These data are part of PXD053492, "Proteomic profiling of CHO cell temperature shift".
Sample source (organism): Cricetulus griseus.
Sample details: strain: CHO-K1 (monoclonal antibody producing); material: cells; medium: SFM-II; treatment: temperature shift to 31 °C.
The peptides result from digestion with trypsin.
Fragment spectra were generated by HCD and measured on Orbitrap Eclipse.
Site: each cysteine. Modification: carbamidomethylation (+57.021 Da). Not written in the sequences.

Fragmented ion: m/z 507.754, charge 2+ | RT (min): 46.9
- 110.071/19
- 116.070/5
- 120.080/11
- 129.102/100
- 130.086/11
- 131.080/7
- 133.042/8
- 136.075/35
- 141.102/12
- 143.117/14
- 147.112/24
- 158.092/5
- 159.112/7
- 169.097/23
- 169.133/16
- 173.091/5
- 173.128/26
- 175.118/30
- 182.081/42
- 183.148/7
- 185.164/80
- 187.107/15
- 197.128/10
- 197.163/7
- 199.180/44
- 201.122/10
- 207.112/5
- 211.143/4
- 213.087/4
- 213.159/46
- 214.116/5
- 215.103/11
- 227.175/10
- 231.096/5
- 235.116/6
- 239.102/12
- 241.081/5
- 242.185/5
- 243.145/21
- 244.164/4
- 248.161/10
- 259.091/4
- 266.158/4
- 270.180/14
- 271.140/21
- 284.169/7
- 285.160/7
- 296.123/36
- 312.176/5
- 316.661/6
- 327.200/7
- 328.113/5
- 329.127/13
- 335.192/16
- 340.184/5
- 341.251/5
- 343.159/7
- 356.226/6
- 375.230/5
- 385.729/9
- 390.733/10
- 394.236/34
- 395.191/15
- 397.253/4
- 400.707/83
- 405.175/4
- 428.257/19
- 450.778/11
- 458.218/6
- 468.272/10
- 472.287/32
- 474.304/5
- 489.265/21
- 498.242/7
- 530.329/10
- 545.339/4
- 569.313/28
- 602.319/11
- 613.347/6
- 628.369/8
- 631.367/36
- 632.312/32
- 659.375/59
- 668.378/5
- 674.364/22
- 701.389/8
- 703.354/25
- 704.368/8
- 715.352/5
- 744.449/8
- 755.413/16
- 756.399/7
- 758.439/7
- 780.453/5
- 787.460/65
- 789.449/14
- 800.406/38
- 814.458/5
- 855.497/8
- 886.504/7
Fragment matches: 175.118 y1 +R, 375.230 y3 +LS, 472.287 y4 +P, 632.312 y5 +C, 316.661 y5²⁺, 703.354 y6 +A, 800.406 y7 +P, 400.707 y7²⁺, 458.218 y8²⁺ +D, 215.103 b2 +VD, 158.092 y1-NH3, 187.107 a2, 133.042 imm C(cam)
Proposed peptide: VDPACPLSR
Estimated confidence: secure, 99%
Modifications: only the fixed ones
Chemical formula: C42H71N13O14S
Backbone bonds with an ion: 7 of 8
Neutral mass: 1013.493 Da